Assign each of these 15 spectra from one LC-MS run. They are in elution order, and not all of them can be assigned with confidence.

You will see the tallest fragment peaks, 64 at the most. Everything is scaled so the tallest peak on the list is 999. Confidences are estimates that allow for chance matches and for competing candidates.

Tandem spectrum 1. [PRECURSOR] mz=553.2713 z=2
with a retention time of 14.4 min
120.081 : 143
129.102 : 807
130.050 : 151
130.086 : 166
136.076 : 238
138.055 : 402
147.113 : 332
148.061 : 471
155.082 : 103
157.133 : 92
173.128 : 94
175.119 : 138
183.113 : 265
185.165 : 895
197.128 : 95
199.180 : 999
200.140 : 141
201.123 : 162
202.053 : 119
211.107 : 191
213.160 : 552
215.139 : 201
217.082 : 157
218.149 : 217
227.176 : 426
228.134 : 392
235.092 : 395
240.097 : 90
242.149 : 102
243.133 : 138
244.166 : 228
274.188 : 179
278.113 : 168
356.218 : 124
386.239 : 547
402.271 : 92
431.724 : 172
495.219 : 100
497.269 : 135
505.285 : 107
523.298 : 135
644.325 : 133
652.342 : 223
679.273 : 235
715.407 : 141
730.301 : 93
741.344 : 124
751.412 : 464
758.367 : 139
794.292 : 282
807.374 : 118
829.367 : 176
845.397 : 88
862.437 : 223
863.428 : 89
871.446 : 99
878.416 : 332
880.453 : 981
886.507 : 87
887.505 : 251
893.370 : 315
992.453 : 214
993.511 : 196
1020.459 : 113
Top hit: LNADKTDLSE
Est. probability: 99%
Peak labels: y1 (148.06) | y2 (235.09) | y7 (807.37) | y8 (878.42) | y9 (992.45) | b2 (228.13) | b7 (758.37) | b8 (871.45) | y1-H2O (130.05) | y2-H2O (217.08) | b2-NH3 (211.11) | b7-NH3 (741.34) | a2 (200.14)

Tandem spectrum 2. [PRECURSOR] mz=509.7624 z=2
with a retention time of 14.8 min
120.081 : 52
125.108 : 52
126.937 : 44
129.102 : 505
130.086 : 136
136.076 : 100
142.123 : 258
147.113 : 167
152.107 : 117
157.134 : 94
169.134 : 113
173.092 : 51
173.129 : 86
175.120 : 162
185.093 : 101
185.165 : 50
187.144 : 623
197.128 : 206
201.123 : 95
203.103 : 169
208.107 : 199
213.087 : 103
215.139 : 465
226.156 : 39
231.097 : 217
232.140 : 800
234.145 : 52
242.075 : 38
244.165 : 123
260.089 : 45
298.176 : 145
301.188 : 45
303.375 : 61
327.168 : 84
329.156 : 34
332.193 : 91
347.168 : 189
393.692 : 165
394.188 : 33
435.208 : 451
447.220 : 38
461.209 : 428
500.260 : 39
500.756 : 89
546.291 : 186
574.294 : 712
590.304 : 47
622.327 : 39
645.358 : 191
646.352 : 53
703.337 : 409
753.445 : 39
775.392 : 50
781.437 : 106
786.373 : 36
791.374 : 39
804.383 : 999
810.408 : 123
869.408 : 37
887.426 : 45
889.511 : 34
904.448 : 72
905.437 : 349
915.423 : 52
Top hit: LTTELNN(deam)GR
Est. probability: 50%
Competing matches: LTTEINN(deam)GR, probability 50%
Peak labels for the leading candidate: y1 (175.12) | y2 (232.14) | y3 (347.17) | y4 (461.21) | y5 (574.29) | y6 (703.34) | y7 (804.38) | y8 (905.44) | b2 (215.14) | y3-H2O (329.16) | y7-H2O (786.37) | y7-H2O++ (393.69) | y8-H2O (887.43) | b2-H2O (197.13) | b3-H2O (298.18) | a2 (187.14) | precursor-H2O++ (500.76) | int(TT-H2O) (185.09) | int(TT) (203.10) | int(TE-H2O) (213.09) | int(TE) (231.10)

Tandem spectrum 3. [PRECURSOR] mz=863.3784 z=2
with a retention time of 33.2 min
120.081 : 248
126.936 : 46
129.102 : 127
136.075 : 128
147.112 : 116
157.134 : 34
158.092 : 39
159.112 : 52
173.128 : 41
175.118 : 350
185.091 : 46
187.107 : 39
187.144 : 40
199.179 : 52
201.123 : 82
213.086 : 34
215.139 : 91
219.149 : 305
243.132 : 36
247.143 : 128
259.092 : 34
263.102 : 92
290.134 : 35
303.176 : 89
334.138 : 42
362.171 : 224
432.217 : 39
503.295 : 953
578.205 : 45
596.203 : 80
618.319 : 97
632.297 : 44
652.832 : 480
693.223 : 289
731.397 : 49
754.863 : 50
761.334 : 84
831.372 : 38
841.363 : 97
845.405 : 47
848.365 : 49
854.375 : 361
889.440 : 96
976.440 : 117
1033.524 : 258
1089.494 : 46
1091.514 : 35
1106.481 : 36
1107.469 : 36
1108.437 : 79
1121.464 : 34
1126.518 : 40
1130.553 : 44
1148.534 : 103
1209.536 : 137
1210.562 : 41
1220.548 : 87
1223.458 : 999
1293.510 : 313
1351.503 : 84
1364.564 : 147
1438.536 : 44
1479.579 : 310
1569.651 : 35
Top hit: C(pyrocam)YDRDGSGTIDGASLR
Est. probability: 70%
Peak labels: y1 (175.12) | y5 (503.30) | y6 (618.32) | y7 (731.40) | y11 (1033.52) | y12 (1148.53) | y13++ (652.83) | b4 (578.21) | b5 (693.22) | b10 (1108.44) | b11 (1223.46) | b13 (1351.50) | b14 (1438.54) | y1-NH3 (158.09) | y12-H2O (1130.55) | precursor-H2O++ (854.38) | int(SL-CO) (173.13) | int(TI-CO) (187.14) | int(SL) (201.12) | int(TI) (215.14) | imm(Y) (136.08)

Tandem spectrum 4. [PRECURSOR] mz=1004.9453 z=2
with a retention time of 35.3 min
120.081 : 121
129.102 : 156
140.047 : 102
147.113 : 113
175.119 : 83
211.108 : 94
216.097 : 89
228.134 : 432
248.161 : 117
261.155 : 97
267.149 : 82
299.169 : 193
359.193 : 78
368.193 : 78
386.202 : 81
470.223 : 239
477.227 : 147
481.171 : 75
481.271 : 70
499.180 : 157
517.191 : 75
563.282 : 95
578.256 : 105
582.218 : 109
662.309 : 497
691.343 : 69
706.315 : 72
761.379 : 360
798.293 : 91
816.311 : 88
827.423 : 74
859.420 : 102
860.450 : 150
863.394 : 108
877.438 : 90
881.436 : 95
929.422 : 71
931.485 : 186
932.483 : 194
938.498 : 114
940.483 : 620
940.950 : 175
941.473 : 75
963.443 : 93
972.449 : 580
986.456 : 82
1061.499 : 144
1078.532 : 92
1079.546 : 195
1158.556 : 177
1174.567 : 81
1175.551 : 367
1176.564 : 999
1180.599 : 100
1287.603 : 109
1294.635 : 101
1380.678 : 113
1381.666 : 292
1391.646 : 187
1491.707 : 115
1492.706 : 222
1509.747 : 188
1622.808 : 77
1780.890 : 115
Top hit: EGDNTTSQPW(ox)SVQWETK
Est. probability: 65%
Competing matches: EGDNTTSQP(ox)WSVQWETK, probability 5%
Peak labels for the leading candidate: y1 (147.11) | y2 (248.16) | y4 (563.28) | y5 (691.34) | y7 (877.44) | y9 (1176.56) | y11 (1391.65) | y12 (1492.71) | b5 (517.19) | y1-H2O (129.10) | y3-H2O (359.19) | y7-H2O (859.42) | y8-H2O (1061.50) | y9-H2O (1158.56) | y10-NH3 (1287.60) | b5-H2O (499.18) | b8-NH3 (816.31)

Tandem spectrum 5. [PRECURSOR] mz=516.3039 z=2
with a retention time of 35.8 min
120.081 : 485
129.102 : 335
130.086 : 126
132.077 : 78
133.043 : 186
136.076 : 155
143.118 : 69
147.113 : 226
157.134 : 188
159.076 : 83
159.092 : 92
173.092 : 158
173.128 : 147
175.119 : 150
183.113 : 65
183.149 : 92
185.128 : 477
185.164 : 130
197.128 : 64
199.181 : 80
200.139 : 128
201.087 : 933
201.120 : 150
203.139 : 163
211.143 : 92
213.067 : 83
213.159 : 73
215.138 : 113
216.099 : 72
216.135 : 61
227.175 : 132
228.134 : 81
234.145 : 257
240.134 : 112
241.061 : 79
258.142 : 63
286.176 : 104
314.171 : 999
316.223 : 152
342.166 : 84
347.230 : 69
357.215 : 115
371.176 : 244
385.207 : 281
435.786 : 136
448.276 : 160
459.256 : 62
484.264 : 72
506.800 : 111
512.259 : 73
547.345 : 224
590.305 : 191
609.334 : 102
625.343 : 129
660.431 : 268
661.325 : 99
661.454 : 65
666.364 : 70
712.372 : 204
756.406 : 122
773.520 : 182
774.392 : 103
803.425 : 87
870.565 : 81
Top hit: C(cam)PLLVTISK as its M+1 isotope
Est. probability: 99%
Peak labels: y1 (147.11) | y2 (234.15) | y3 (347.23) | y4 (448.28) | y5 (547.35) | y6 (660.43) | y7 (773.52) | y8 (870.57) | y8++ (435.79) | b3 (371.18) | b4 (484.26) | y1-H2O (129.10) | y1-NH3 (130.09) | y2-H2O (216.14) | b6-H2O (666.36) | a1 (133.04) | precursor-H2O++ (506.80)

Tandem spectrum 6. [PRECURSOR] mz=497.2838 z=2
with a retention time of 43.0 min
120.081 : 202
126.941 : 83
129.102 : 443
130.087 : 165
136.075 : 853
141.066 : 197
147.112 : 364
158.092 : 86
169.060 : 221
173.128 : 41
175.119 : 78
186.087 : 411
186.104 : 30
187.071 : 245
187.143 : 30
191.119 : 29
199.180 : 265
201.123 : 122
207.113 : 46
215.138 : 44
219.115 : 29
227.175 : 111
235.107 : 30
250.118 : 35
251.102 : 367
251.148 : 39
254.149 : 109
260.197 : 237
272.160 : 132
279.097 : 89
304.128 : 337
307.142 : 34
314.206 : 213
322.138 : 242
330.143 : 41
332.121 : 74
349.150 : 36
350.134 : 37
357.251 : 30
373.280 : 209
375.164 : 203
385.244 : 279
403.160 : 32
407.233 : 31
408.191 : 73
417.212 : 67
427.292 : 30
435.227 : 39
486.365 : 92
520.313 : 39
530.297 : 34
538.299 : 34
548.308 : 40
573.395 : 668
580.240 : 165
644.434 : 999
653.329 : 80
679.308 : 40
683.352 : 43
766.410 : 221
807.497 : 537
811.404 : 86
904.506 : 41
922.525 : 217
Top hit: AN(deam)YASILIK
Est. probability: 98%
Peak labels: y1 (147.11) | y2 (260.20) | y3 (373.28) | y4 (486.37) | y5 (573.40) | y6 (644.43) | y7 (807.50) | y8 (922.53) | b2 (187.07) | b3 (350.13) | y1-H2O (129.10) | y1-NH3 (130.09) | y6-NH3++ (314.21) | y8-H2O (904.51) | b2-H2O (169.06) | b3-H2O (332.12) | b4-H2O (403.16) | a3 (322.14) | int(SI-CO) (173.13) | int(IL-CO) (199.18) | int(SI) (201.12) | int(YA-CO) (207.11) | int(IL) (227.18) | int(YA) (235.11) | int(N(deam)Y-CO) (251.10) | int(ASI-H2O) (254.15) | int(ASI) (272.16) | int(N(deam)Y) (279.10) | int(ASIL) (385.24) | int(SILI) (427.29) | imm(Y) (136.08)

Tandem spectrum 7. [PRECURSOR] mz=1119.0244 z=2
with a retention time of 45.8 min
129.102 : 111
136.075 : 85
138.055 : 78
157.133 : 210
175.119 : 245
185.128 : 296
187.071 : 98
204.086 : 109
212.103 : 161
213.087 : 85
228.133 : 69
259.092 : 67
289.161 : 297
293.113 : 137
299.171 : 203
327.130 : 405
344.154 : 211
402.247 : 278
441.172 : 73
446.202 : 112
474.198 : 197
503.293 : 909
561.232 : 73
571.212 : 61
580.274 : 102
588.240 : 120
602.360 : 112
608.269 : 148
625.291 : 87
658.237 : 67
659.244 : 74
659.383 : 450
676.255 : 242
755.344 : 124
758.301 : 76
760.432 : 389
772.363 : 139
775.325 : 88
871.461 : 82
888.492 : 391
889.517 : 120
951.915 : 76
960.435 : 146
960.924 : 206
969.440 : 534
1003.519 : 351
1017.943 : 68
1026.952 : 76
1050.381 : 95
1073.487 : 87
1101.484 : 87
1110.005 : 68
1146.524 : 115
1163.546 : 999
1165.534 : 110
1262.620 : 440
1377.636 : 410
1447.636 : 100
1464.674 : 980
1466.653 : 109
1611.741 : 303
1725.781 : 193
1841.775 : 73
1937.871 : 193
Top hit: ALNPDNFSDVC(cam)DQTGVTLNR as its M+1 isotope
Est. probability: 99%
Peak labels: y1 (175.12) | y2 (289.16) | y3 (402.25) | y4 (503.29) | y5 (602.36) | y6 (659.38) | y7 (760.43) | y8 (888.49) | y9 (1003.52) | y10 (1163.55) | y11 (1262.62) | y12 (1377.64) | y13 (1464.67) | y14 (1611.74) | y15 (1725.78) | y17 (1937.87) | y17++ (969.44) | b2 (185.13) | b3 (299.17) | b6 (625.29) | b7 (772.36) | b10 (1073.49) | y8-NH3 (871.46) | y10-NH3 (1146.52) | y13-NH3 (1447.64) | y17-H2O++ (960.44) | y17-NH3++ (960.92) | y18-NH3++ (1017.94) | b6-NH3 (608.27) | b7-NH3 (755.34) | a2 (157.13) | precursor-NH3++ (1110.01) | int(NP) (212.10) | int(PD) (213.09) | int(LN) (228.13) | int(NPD) (327.13) | int(NPDN) (441.17) | int(PDNF) (474.20) | int(PDNFS) (561.23) | int(PDNFSD) (676.26)

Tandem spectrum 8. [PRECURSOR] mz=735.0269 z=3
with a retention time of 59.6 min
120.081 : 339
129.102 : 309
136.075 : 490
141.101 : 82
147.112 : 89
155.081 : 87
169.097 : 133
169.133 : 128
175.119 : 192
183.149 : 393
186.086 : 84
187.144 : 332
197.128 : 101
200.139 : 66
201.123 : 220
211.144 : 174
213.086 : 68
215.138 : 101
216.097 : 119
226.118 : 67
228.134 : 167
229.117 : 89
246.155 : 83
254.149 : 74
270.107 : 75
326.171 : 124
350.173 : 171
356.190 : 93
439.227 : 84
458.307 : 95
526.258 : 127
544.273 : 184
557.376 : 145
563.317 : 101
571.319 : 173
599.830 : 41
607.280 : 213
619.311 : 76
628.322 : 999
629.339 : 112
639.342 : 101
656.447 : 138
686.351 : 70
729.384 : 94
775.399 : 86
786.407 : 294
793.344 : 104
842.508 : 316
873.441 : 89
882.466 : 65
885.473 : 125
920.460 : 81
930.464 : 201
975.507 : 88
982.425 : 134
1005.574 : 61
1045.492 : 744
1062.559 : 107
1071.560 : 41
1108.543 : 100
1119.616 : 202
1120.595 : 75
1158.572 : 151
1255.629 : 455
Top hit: ANGLRPVDGPFGDIADPDGYR as its M+1 isotope
Est. probability: 55%
Peak labels: y1 (175.12) | y5 (607.28) | y7 (793.34) | b2 (186.09) | b4 (356.19) | imm(F) (120.08) | imm(Y) (136.08)

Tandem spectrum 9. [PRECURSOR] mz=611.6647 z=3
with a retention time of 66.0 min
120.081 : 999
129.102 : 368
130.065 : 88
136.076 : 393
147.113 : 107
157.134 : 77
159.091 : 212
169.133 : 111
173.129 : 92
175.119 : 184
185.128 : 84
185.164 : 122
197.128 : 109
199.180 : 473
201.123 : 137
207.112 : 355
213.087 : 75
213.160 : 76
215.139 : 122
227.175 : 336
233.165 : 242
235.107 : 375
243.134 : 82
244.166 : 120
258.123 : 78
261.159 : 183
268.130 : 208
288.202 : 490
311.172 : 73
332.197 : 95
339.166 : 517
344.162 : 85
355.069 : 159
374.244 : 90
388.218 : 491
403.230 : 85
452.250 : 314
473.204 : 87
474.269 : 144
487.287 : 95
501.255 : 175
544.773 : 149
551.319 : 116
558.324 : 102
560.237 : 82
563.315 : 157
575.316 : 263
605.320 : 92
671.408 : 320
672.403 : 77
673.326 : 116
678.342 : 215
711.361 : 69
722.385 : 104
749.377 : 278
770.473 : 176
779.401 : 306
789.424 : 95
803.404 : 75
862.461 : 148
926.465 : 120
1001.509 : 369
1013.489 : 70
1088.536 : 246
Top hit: LLFIAWSPDTC(cam)GVKPK as its M+1 isotope
Est. probability: 99%
Peak labels: y1 (147.11) | y2 (244.17) | y7 (789.42) | y9 (1001.51) | y9++ (501.26) | y10 (1088.54) | y10++ (544.77) | y12++ (673.33) | y14++ (803.40) | b2 (227.18) | b3 (374.24) | y1-H2O (129.10) | a2 (199.18) | precursor-H2O+++ (605.32) | int(FIA) (332.20) | imm(F) (120.08) | imm(W) (159.09)

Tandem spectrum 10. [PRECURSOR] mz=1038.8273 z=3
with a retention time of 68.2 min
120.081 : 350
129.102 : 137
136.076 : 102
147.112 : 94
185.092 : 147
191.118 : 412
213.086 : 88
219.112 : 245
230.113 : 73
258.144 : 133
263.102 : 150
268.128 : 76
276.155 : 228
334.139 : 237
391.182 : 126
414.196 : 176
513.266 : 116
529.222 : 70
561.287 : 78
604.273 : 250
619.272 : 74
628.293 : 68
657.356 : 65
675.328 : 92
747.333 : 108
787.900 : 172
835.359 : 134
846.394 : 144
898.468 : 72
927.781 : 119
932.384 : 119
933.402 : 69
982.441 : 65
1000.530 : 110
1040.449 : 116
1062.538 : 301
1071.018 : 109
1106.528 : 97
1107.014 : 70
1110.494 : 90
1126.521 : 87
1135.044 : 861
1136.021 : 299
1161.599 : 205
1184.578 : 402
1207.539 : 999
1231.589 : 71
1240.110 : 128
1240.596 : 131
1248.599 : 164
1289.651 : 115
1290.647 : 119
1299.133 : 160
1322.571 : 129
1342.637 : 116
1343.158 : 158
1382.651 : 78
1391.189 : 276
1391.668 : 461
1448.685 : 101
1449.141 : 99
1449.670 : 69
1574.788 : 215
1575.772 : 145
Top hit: AFDPSTQVGATRPLGFFDPAGFC(cam)NGIDEK
Est. probability: 99%
Peak labels: y1 (147.11) | y2 (276.16) | y3 (391.18) | y5 (561.29) | y6 (675.33) | y7 (835.36) | y8 (982.44) | y10 (1110.49) | y11 (1207.54) | y11++ (604.27) | y12 (1322.57) | y19++ (1071.02) | y20++ (1106.53) | y21++ (1135.04) | y22++ (1184.58) | y23++ (1248.60) | y24++ (1299.13) | y25++ (1342.64) | y26++ (1391.19) | y26+++ (927.78) | y27++ (1448.69) | b2 (219.11) | b3 (334.14) | b6 (619.27) | b7 (747.33) | b8 (846.39) | b12 (1231.59) | y1-H2O (129.10) | y2-H2O (258.14) | y21-NH3++ (1126.52) | y26-NH3++ (1382.65) | a2 (191.12) | int(PS) (185.09) | int(DP) (213.09) | int(TQ) (230.11) | int(FD) (263.10) | int(PSTQ) (414.20) | int(PSTQV) (513.27) | imm(F) (120.08)

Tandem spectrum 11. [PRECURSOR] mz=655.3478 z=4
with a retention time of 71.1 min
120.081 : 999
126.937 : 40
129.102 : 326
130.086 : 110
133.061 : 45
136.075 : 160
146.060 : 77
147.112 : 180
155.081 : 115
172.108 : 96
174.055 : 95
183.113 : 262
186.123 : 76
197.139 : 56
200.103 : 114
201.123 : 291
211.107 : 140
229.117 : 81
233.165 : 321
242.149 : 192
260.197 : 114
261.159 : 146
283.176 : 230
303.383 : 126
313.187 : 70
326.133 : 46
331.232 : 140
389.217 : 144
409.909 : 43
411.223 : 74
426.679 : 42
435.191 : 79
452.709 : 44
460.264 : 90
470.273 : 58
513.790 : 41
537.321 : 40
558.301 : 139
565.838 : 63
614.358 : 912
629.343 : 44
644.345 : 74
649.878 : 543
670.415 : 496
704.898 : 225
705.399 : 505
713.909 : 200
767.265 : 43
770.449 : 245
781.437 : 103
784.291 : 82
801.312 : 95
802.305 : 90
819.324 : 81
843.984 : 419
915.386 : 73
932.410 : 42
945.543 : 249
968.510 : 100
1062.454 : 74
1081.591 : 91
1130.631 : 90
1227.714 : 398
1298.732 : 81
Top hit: EVDW(kyn)NNGIFLQAPGKFQPLEALK
Est. probability: 85%
Peak labels: y1 (147.11) | y2 (260.20) | y3 (331.23) | y6 (670.42) | y8 (945.54) | y9++ (537.32) | y10++ (565.84) | y11 (1227.71) | y11++ (614.36) | y11+++ (409.91) | y12 (1298.73) | y12++ (649.88) | y13++ (713.91) | y14++ (770.45) | y15++ (843.98) | b2 (229.12) | b7 (819.32) | b8 (932.41) | y1-H2O (129.10) | y1-NH3 (130.09) | y7-NH3 (781.44) | y13-H2O++ (704.90) | y13-NH3++ (705.40) | b2-H2O (211.11) | b3-H2O (326.13) | b7-H2O (801.31) | b7-NH3 (802.31) | b8-NH3 (915.39) | b9-NH3 (1062.45) | a2 (201.12) | int(PG) (155.08) | int(QA-CO) (172.11) | int(GK) (186.12) | int(QA) (200.10) | int(IF-CO) (233.17) | int(LQ) (242.15) | int(IF) (261.16) | int(PGK) (283.18) | int(LQA) (313.19) | int(FLQ) (389.22) | int(PLEA) (411.22) | int(PGKFQ) (558.30) | imm(F) (120.08)

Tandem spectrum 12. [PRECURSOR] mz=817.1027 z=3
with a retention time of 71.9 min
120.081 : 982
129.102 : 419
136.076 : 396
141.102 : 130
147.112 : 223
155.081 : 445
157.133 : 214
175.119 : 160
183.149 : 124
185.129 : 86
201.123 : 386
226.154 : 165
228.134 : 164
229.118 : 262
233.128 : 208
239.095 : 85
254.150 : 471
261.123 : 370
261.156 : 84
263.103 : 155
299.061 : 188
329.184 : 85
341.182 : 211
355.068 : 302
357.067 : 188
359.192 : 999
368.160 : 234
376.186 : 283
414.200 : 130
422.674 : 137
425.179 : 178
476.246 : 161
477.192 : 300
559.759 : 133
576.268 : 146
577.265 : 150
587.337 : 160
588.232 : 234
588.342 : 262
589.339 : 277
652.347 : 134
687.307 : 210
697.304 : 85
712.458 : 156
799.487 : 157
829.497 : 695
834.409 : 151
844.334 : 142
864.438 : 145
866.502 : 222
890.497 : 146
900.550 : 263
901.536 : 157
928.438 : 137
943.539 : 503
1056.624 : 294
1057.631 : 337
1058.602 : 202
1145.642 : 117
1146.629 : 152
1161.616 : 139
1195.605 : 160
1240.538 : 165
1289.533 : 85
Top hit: ALPDM(ox)EVVGLNFSSATSPELLLK as its M+2 isotope
Est. probability: 85%
Peak labels: y1 (147.11) | y6 (712.46) | y7 (799.49) | y8 (900.55) | y10 (1058.60) | y11 (1145.64) | b2 (185.13) | b9 (928.44) | y1-H2O (129.10) | b9-CH4SO (864.44) | a2 (157.13) | imm(F) (120.08)

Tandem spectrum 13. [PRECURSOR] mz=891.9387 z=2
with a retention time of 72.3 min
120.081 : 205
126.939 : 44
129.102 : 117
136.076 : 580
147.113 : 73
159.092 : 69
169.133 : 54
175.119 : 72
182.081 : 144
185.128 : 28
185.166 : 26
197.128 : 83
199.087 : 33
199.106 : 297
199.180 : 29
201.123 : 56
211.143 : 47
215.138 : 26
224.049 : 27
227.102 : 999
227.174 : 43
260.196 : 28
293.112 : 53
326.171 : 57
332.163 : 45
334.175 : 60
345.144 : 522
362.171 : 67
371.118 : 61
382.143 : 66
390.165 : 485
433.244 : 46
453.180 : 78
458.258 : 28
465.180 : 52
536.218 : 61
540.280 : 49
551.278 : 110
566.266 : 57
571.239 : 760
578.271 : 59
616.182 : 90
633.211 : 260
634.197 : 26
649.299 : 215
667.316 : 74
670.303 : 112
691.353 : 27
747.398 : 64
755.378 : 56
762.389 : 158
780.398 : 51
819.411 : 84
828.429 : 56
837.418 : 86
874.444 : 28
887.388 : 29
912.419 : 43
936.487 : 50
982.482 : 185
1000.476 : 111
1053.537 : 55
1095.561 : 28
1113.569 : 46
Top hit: IAM(ox)YATIGYIVPEYY
Est. probability: 99%
Peak labels: y1 (182.08) | y2 (345.14) | y4 (571.24) | y5 (670.30) | b2 (185.13) | b3 (332.16) | b5 (566.27) | b6 (667.32) | b7 (780.40) | b8 (837.42) | b9 (1000.48) | b10 (1113.57) | b6-H2O (649.30) | b7-H2O (762.39) | b8-H2O (819.41) | b9-CH4SO (936.49) | b9-H2O (982.48) | b10-H2O (1095.56) | int(VP-CO) (169.13) | int(VP) (197.13) | int(PE-CO) (199.11) | int(TI) (215.14) | int(PE) (227.10) | int(EY) (293.11) | int(VPE) (326.17) | int(IGY) (334.18) | int(AM(ox)Y) (382.14) | int(PEY) (390.17) | int(GYIV) (433.24) | int(AM(ox)YA) (453.18) | imm(Y) (136.08)

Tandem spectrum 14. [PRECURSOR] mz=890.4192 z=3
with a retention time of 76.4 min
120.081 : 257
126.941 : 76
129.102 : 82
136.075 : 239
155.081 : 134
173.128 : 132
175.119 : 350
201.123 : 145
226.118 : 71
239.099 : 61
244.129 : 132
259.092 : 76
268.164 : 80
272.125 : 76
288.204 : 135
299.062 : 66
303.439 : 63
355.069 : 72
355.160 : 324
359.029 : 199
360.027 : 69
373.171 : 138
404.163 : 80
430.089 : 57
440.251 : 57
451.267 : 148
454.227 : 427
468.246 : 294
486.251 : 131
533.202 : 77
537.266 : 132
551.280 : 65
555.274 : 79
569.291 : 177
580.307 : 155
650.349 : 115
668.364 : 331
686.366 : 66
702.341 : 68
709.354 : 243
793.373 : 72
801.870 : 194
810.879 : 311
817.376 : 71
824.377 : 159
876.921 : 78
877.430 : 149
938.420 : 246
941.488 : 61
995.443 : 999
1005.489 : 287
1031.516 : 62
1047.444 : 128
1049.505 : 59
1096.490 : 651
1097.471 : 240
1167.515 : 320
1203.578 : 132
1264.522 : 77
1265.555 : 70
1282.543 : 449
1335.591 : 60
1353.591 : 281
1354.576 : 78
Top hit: N(deam)GVTITVFDTPGLADATGNDEEYLR
Est. probability: 90%
Peak labels: y1 (175.12) | y2 (288.20) | y3 (451.27) | y4 (580.31) | y5 (709.35) | y6 (824.38) | y7 (938.42) | y8 (995.44) | y9 (1096.49) | y10 (1167.52) | y11 (1282.54) | y12 (1353.59) | y15++ (810.88) | b3 (272.13) | b4 (373.17) | b5 (486.25) | b7 (686.37) | b10 (1049.51) | b12 (1203.58) | y11-H2O (1264.52) | y12-H2O (1335.59) | y15-H2O++ (801.87) | b4-H2O (355.16) | b5-H2O (468.25) | b6-H2O (569.29) | b7-H2O (668.36) | b10-H2O (1031.52) | a3 (244.13) | int(PG) (155.08) | int(VT-CO) (173.13) | int(VT) (201.12) | int(EE) (259.09) | int(PGL) (268.16) | int(PGLAD) (454.23) | imm(F) (120.08) | imm(Y) (136.08)

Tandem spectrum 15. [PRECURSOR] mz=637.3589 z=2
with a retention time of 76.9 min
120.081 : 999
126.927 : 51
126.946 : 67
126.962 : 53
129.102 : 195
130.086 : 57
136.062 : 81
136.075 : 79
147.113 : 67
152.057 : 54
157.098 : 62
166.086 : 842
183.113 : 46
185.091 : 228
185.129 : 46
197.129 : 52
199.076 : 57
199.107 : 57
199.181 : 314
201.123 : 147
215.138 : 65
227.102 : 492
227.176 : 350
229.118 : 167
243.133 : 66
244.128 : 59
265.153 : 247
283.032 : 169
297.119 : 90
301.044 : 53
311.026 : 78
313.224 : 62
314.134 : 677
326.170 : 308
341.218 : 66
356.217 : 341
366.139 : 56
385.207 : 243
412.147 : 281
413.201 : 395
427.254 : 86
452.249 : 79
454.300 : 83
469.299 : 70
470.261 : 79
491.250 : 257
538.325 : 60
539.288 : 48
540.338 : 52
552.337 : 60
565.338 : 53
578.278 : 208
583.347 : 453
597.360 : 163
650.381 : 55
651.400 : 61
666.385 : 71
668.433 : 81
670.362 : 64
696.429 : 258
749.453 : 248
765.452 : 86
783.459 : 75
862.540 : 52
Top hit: LLEIAGVSPEVF
Est. probability: 99%
Peak labels: y1 (166.09) | y2 (265.15) | y4 (491.25) | y5 (578.28) | b2 (227.18) | b3 (356.22) | b4 (469.30) | b5 (540.34) | b6 (597.36) | b7 (696.43) | b8 (783.46) | b8-H2O (765.45) | a2 (199.18) | a7 (668.43) | int(GV-CO) (129.10) | int(GV) (157.10) | int(SP) (185.09) | int(IA) (185.13) | int(PE-CO) (199.11) | int(EV-CO) (201.12) | int(LE-CO) (215.14) | int(PE) (227.10) | int(EV) (229.12) | int(LE) (243.13) | int(GVS) (244.13) | int(SPE) (314.13) | int(PEV) (326.17) | int(IAGV) (341.22) | int(VSPE) (413.20) | int(LEIA) (427.25) | imm(F) (120.08)

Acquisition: The peptides result from digestion with trypsin. Peptide fragmentation: HCD.